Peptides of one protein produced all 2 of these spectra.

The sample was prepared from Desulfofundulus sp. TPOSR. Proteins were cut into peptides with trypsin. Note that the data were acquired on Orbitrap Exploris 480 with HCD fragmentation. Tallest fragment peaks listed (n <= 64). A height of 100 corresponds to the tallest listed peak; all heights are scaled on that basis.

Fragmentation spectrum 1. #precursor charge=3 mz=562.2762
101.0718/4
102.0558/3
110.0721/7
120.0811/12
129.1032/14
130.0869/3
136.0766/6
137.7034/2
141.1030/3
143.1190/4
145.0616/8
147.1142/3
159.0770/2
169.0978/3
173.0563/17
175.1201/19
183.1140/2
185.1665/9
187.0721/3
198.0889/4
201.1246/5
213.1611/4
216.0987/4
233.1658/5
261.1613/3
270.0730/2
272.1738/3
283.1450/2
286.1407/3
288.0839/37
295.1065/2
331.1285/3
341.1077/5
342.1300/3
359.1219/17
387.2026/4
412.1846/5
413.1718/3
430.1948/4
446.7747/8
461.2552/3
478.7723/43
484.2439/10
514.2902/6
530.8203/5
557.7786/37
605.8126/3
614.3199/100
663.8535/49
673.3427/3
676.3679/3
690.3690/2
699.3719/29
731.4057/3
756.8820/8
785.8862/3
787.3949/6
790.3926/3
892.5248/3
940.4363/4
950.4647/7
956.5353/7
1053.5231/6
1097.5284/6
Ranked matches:
1. DGDAVIFYNFRPDR (very strong, 99%)
Annotation: [(614.3199, "y9(2+)"), (663.8535, "y10(2+)"), (288.0839, "b3"), (557.7786, "y8(2+)"), (699.3719, "y11(2+)"), (175.1201, "y1"), (359.1219, "b4"), (173.0563, "b2"), (120.0811, "immonium F"), (484.2439, "y7(2+)"), (185.1665, "internal VI-CO"), (145.0616, "a2"), (756.8820, "y12(2+)"), (787.3949, "y6-NH3"), (1097.5284, "y8-NH3"), (136.0766, "immonium Y"), (233.1658, "internal IF-CO"), (341.1077, "b4-H2O"), (387.2026, "y3"), (213.1611, "internal VI"), (286.1407, "internal DAV"), (261.1613, "internal IF"), (605.8126, "y9-NH3(2+)"), (673.3427, "y5-NH3"), (187.0721, "internal DA"), (331.1285, "a4"), (270.0730, "b3-H2O"), (690.3690, "y5"), (159.0770, "internal DA-CO")]

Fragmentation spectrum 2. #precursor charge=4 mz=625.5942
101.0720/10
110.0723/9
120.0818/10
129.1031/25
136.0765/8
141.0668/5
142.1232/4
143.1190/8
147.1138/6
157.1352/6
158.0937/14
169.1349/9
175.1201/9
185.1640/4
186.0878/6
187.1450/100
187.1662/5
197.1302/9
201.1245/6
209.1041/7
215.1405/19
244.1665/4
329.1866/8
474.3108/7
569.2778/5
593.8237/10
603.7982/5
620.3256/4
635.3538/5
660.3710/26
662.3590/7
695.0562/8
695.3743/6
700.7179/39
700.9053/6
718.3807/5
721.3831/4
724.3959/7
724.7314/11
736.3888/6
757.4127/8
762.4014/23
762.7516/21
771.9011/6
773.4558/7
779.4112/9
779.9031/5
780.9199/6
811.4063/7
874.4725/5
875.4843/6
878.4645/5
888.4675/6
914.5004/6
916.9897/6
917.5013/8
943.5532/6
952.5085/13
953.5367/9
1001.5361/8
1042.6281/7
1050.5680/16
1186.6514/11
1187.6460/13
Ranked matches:
1. TINAPVAFKPHHPTNTLGEVISR (very strong, 99%)
Annotation: [(187.1450, "a2"), (700.7179, "y19(3+)"), (660.3710, "y6"), (762.4014, "y21(3+)"), (215.1405, "b2"), (1050.5680, "y19(2+)"), (158.0937, "y1-NH3"), (952.5085, "y17(2+)"), (1187.6460, "y11 13C"), (1186.6514, "y11"), (724.7314, "y20(3+) 13C"), (120.0818, "immonium F"), (593.8237, "y11(2+)"), (175.1201, "y1"), (110.0723, "immonium H"), (779.4112, "y14(2+)"), (197.1302, "b2-H2O"), (329.1866, "b3"), (662.3590, "y12(2+)"), (474.3108, "y4"), (724.3959, "y20(3+)"), (773.4558, "y7"), (201.1245, "internal IS"), (916.9897, "y16(2+)"), (186.0878, "internal NA"), (635.3538, "y17(3+)")]

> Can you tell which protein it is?
2,3-bisphosphoglycerate-independent phosphoglycerate mutase (gpmI, A0A1M6C4R3, Desulfofundulus thermosubterraneus).

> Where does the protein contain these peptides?
DGDAVIFYNFRPDR (252-265), TINAPVAFKPHHPTNTLGEVISR (301-323).

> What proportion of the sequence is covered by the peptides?
37 of the 515 residues, or 7%.